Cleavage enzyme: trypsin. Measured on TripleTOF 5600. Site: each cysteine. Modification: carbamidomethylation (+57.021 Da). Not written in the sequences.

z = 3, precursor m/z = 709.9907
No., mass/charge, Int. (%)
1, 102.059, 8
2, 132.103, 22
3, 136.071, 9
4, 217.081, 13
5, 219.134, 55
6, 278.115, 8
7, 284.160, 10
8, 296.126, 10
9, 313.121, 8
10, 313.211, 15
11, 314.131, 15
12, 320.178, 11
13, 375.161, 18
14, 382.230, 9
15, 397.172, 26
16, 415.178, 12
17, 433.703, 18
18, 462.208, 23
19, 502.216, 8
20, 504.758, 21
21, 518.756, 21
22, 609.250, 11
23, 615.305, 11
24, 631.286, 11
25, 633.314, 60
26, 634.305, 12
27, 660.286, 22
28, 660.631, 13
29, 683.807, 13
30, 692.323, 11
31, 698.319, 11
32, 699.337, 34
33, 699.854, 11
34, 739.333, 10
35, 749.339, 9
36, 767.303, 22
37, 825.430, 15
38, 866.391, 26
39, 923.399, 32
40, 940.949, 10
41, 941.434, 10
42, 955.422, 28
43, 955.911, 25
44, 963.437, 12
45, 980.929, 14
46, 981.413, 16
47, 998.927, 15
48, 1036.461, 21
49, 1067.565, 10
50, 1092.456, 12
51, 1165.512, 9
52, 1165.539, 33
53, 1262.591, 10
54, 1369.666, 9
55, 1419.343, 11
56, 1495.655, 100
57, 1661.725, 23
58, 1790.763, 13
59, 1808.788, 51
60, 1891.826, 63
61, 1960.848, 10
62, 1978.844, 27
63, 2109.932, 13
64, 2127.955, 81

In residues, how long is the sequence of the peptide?
Peptide length = 19 residues.

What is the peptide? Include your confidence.
  RRS[Phospho]ESAVGIESNEPSETSL | 0.85
  RRSES[Phospho]AVGIESNEPSETSL | 0.10

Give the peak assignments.
132.103 y1
219.134 y2
320.178 y3
633.314 y6
963.437 y9
1092.456 y10
1262.591 y12
313.211 b2
609.250 b4
866.391 b7
433.703 b7^2+
923.399 b8
462.208 b8^2+
518.756 b9^2+
1165.539 b10
683.807 b12^2+
1495.655 b13
1808.788 b16
955.422 b17^2+
998.927 b18^2+
615.305 y6-H2O
382.230 b3-H3PO4
296.126 b4-H2O^2+
375.161 b6-H2O^2+
825.430 b8-H3PO4
1067.565 b10-H3PO4
699.337 b13-H3PO4^2+
739.333 b13-H2O^2+
1661.725 b15-H2O
1790.763 b16-H2O
1891.826 b17-H2O
1978.844 b18-H2O
2127.955 precursor
217.081 int ES
502.216 int PSETS

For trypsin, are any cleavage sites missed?
Missed sites: 2, after R1 and R2.

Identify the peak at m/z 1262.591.
The peak at m/z 1262.591 is y12: the last 12 residues (GIESNEPSETSL), charge 1+.